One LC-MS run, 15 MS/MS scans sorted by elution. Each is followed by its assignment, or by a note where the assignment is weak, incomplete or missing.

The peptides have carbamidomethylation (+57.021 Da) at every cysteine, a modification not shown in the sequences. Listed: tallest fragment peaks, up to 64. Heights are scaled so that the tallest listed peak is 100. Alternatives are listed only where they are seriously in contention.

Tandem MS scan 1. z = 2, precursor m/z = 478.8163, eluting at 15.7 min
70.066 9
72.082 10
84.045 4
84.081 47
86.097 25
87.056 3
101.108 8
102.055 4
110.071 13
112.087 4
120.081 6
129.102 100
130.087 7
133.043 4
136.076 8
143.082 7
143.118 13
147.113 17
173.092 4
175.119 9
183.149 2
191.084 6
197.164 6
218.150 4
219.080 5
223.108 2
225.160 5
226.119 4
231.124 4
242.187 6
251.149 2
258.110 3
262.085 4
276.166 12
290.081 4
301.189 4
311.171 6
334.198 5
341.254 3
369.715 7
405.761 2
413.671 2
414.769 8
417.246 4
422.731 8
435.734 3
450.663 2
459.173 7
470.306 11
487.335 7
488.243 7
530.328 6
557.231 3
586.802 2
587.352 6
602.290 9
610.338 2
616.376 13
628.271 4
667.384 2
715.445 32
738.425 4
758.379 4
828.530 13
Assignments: 147.113: y1+ | 487.335: y4+ | 616.376: y5+ | 715.445: y6+ | 828.530: y7+ | 414.769: y7++ | 242.187: b2+ | 341.254: b3+ | 405.761: b7++ | 129.102: y1-H2O+ | 130.087: y1-NH3+ | 225.160: b2-NH3+ | 101.108: a1+ | 72.082: imm. V | 84.045: imm. E-H2O | 84.081: imm. K-NH3 | 86.097: imm. L/I | 102.055: imm. E | 112.087: imm. R-NH3
Candidate peptides:
- KLVEIARK [80%]
- none of these [20%]

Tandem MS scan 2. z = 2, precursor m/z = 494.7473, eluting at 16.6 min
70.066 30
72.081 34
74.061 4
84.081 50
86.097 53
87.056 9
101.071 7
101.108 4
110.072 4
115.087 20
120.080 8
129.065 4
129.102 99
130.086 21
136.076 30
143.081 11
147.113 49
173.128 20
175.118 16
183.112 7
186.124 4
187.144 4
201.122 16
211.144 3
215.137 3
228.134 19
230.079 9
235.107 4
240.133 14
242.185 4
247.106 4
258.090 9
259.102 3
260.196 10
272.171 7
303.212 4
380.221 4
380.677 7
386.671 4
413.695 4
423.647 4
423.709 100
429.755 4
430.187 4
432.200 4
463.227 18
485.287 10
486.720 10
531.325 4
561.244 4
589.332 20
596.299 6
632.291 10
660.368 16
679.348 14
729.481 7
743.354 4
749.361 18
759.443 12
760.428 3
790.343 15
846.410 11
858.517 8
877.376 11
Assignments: 147.113: y1+ | 260.196: y2+ | 589.332: y6+ | 749.361: y7+ | 846.410: y8+ | 423.709: y8++ | 143.081: b2+ | 240.133: b3+ | 129.102: y1-H2O+ | 130.086: y1-NH3+ | 242.185: y2-H2O+ | 115.087: a2+ | 70.066: imm. P | 74.061: imm. T | 84.081: imm. K-NH3 | 86.097: imm. L/I | 87.056: imm. N | 101.108: imm. K
Candidate peptides:
- AAPCGTGNIK [75%]
- none of these [25%]

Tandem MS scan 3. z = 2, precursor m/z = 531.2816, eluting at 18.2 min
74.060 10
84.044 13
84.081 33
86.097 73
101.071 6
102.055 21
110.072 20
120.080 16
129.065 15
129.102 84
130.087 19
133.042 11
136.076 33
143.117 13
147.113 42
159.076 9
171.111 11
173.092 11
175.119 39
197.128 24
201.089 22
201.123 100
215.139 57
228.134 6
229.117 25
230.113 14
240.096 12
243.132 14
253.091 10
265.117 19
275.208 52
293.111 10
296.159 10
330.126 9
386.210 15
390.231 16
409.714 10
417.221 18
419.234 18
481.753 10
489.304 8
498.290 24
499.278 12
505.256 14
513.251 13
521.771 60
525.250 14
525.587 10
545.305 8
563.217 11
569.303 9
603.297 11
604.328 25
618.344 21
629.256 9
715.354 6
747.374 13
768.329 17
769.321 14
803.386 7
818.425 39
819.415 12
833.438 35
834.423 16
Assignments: 147.113: y1+ | 275.208: y2+ | 390.231: y3+ | 489.304: y4+ | 618.344: y5+ | 747.374: y6+ | 818.425: y7+ | 409.714: y7++ | 243.132: b2+ | 129.102: y1-H2O+ | 130.087: y1-NH3+ | 296.159: b3-H2O+ | 768.329: b7-H2O+ | 102.055: a1+ | 215.139: a2+ | 521.771: p-H2O++ | 330.126: int AEE | 84.044: imm. E-H2O | 84.081: imm. K-NH3 | 86.097: imm. L/I
Candidate peptides:
- ELAEEVDKK with an M+1 precursor [90%]

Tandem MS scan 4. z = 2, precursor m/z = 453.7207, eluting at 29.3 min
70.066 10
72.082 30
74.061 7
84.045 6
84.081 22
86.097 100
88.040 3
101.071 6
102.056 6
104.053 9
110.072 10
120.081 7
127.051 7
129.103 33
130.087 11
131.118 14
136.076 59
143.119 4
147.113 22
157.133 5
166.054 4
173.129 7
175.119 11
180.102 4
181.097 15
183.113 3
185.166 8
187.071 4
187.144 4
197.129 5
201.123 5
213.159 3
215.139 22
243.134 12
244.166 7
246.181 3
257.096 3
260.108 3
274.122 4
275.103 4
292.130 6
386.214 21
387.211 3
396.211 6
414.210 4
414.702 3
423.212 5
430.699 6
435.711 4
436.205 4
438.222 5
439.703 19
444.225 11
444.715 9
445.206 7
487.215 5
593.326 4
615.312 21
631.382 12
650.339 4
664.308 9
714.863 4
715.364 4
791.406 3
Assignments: none
Candidate peptides: unknown

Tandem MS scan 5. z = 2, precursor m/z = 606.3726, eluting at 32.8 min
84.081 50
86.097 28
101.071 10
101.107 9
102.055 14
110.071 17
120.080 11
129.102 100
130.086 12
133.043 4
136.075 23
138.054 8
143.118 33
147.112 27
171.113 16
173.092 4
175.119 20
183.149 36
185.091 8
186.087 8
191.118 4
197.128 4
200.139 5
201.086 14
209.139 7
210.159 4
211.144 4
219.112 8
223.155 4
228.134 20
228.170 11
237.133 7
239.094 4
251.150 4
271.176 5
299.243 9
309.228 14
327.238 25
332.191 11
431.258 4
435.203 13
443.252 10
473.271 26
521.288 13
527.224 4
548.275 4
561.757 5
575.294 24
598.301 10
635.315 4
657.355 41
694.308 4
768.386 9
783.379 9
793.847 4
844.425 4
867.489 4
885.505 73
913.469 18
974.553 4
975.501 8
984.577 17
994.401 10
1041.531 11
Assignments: 147.112: y1+ | 885.505: y8+ | 443.252: y8++ | 984.577: y9+ | 228.170: b2+ | 327.238: b3+ | 129.102: y1-H2O+ | 130.086: y1-NH3+ | 867.489: y8-H2O+ | 210.159: b2-H2O+ | 211.144: b2-NH3+ | 309.228: b3-H2O+ | 101.107: a1+ | 299.243: a3+ | 84.081: imm. K-NH3 | 86.097: imm. L/I | 102.055: imm. E
Candidate peptides:
- KVVPAALEKEK [40%]
- none of these [60%]
Probably mixed in: GLGAGAQPEVGQK (2+), giving 171.113: b2+ | 228.134: b3+ | 332.191: y3+ | 431.258: y4+ | 657.355: y6+ | 913.469: y9+ | 1041.531: y11+

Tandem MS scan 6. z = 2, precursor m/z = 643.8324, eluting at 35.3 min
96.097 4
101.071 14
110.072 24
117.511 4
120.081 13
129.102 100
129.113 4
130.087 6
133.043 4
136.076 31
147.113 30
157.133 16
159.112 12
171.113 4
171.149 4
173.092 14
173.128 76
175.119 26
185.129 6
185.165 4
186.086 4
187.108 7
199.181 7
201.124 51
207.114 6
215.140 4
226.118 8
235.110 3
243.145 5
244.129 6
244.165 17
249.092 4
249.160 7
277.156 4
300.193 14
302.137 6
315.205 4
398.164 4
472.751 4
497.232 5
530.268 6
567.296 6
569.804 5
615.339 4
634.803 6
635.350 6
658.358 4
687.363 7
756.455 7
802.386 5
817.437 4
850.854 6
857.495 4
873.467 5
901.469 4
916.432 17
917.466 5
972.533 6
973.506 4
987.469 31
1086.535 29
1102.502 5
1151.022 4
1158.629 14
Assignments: 147.113: y1+ | 244.165: y2+ | 315.205: y3+ | 687.363: y7+ | 802.386: y8+ | 916.432: y9+ | 987.469: y10+ | 1086.535: y11+ | 201.124: b2+ | 300.193: b3+ | 129.102: y1-H2O+ | 130.087: y1-NH3+ | 173.128: a2+
Candidate peptides:
- TVVANDDVASAPK [95%]
Error: -0.9 ppm

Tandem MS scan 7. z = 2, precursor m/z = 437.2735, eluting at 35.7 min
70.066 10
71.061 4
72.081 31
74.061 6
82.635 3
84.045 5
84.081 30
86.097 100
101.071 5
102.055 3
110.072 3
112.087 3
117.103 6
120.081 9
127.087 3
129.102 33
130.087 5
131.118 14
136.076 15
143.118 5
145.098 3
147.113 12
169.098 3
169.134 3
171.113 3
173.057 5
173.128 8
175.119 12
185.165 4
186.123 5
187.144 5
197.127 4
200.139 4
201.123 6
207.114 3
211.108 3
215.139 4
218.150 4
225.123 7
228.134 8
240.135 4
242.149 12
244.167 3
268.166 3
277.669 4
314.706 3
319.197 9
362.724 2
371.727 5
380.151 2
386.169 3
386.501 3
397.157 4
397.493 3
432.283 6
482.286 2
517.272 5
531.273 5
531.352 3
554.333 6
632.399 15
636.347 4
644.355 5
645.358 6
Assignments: 147.113: y1+ | 218.150: y2+ | 319.197: y3+ | 432.283: y4+ | 531.352: y5+ | 632.399: y6+ | 242.149: b2+ | 129.102: y1-H2O+ | 130.087: y1-NH3+ | 200.139: y2-H2O+ | 201.123: y2-NH3+ | 371.727: y7-H2O++ | 225.123: b2-NH3+ | 187.144: int IT-CO | 197.127: int IT-H2O | 215.139: int IT | 72.081: imm. V | 74.061: imm. T | 84.045: imm. Q-NH3 | 84.081: imm. K-NH3 | 86.097: imm. L/I | 101.071: imm. Q
Candidate peptides:
- IQTVITAK [95%]
Error: -0.8 ppm

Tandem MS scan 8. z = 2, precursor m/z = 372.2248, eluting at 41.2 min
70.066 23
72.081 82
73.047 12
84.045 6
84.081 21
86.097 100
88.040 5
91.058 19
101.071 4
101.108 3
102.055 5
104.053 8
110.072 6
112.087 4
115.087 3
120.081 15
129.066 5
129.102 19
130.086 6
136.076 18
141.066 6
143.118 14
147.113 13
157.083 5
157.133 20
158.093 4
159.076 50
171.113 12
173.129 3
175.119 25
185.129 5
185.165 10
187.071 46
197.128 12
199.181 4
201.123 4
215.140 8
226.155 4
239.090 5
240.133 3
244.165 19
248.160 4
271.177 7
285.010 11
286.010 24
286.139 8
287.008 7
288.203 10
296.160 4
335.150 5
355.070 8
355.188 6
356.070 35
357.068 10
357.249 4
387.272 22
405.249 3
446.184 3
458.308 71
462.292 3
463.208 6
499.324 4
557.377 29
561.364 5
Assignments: 175.119: y1+ | 288.203: y2+ | 387.272: y3+ | 458.308: y4+ | 557.377: y5+ | 187.071: b2+ | 286.139: b3+ | 158.093: y1-NH3+ | 271.177: y2-NH3+ | 88.040: a1+ | 159.076: a2+ | 143.118: int AV-CO | 171.113: int AV | 72.081: imm. V | 86.097: imm. L/I | 112.087: imm. R-NH3
Candidate peptides:
- DAVAVIR [75%]
- none of these [25%]

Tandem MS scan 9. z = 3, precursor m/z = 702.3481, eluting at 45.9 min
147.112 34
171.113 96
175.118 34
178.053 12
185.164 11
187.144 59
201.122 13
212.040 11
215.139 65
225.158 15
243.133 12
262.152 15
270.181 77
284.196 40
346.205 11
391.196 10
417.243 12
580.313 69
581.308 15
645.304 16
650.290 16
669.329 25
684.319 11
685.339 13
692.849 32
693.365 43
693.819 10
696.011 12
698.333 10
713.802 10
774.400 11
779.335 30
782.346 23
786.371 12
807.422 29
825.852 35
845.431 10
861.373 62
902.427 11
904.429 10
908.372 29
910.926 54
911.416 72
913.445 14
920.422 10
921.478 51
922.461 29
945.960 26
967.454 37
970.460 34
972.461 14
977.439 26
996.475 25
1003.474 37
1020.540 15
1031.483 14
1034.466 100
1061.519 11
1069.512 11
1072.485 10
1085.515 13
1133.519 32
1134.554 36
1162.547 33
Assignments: none
Candidate peptides: none found

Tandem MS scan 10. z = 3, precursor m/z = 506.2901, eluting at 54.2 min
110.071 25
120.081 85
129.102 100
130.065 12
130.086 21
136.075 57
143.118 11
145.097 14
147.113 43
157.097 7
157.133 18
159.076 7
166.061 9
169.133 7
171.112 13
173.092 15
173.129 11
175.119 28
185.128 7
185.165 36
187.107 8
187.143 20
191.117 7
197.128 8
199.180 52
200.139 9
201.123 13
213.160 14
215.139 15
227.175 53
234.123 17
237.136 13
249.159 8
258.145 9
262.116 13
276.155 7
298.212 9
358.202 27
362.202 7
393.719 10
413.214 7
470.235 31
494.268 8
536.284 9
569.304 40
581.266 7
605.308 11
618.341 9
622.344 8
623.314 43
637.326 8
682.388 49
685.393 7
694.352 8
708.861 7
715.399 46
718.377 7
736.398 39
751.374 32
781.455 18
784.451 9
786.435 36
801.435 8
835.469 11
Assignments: none
Candidate peptides: none found

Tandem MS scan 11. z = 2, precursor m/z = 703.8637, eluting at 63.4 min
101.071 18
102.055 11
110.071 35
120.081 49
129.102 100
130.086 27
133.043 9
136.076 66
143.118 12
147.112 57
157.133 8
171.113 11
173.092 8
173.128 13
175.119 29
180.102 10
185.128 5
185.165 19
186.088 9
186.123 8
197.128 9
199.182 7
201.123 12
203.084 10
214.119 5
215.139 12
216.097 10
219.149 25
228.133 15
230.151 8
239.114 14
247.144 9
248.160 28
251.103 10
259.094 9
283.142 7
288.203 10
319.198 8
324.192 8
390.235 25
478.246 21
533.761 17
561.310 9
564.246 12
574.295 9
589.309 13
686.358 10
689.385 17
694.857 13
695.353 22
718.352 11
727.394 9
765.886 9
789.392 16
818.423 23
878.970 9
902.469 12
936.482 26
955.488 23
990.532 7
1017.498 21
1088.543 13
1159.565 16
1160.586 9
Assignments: none
Candidate peptides: unassigned

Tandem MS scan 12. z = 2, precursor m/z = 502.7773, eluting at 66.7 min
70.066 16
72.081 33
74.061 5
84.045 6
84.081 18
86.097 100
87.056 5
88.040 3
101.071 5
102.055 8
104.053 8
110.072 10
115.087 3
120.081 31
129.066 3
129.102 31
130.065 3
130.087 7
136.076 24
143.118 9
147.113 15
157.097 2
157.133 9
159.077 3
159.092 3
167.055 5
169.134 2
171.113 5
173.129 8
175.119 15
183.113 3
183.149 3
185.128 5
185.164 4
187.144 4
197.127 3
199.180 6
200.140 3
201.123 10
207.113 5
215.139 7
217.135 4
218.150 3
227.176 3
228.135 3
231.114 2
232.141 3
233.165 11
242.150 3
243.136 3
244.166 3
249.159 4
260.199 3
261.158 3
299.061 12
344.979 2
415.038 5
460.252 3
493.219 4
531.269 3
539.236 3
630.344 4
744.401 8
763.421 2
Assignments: none
Candidate peptides: none found

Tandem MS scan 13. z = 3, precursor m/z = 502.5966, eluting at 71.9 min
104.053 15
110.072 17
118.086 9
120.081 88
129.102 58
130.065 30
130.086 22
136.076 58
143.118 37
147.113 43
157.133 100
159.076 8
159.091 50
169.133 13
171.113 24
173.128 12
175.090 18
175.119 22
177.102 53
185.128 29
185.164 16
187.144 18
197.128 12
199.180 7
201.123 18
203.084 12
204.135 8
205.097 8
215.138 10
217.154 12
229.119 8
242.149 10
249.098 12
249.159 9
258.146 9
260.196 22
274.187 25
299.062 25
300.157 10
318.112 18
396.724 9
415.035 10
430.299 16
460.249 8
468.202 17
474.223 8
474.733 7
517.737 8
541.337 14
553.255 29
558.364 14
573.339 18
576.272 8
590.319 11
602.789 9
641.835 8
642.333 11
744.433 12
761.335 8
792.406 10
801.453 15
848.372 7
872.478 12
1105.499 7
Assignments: none
Candidate peptides: unknown

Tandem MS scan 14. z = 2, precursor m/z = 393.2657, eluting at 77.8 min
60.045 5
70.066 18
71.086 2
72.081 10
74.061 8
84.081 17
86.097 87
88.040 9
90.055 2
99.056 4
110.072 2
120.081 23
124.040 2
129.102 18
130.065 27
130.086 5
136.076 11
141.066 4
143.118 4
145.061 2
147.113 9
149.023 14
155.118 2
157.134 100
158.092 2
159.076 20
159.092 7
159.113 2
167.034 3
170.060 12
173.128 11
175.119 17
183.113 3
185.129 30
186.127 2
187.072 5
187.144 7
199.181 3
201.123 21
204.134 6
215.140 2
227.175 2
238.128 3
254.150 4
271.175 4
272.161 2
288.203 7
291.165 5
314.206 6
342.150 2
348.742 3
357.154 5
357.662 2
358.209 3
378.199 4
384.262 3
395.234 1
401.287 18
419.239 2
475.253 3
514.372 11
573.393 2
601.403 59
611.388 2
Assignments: 175.119: y1+ | 288.203: y2+ | 401.287: y3+ | 514.372: y4+ | 601.403: y5+ | 185.129: b2+ | 272.161: b3+ | 158.092: y1-NH3+ | 271.175: y2-NH3+ | 348.742: y6-H2O++ | 254.150: b3-H2O+ | 157.134: a2+ | 384.262: p-H2O++ | 173.128: int LS-CO | 183.113: int LS-H2O | 199.181: int LL-CO | 201.123: int LS | 227.175: int LL | 314.206: int LSL | 60.045: imm. S | 86.097: imm. L/I
Candidate peptides:
- ALSLLIR [75%]
- none of these [25%]

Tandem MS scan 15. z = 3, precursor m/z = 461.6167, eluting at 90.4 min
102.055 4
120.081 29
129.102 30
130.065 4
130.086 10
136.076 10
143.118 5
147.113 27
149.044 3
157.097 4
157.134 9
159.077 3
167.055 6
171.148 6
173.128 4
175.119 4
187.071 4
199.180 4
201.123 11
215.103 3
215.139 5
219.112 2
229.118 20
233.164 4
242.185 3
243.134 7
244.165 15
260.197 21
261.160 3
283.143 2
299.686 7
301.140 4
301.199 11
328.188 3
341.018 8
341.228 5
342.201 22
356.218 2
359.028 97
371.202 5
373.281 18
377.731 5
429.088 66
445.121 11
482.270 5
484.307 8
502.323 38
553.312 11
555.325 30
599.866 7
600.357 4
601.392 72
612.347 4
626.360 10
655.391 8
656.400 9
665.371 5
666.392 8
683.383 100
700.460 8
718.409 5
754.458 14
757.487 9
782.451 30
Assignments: 147.113: y1+ | 260.197: y2+ | 502.323: y4+ | 601.392: y5+ | 301.199: y5++ | 757.487: y6+ | 342.201: b3+ | 782.451: b8+ | 129.102: y1-H2O+ | 130.086: y1-NH3+ | 242.185: y2-H2O+ | 484.307: y4-H2O+ | 199.180: a2+ | 754.458: a8+ | 356.218: int LEL | 102.055: imm. E
Candidate peptides:
- LLDGVAGRVLELK [50%]
- none of these [50%]

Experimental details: Digest: trypsin.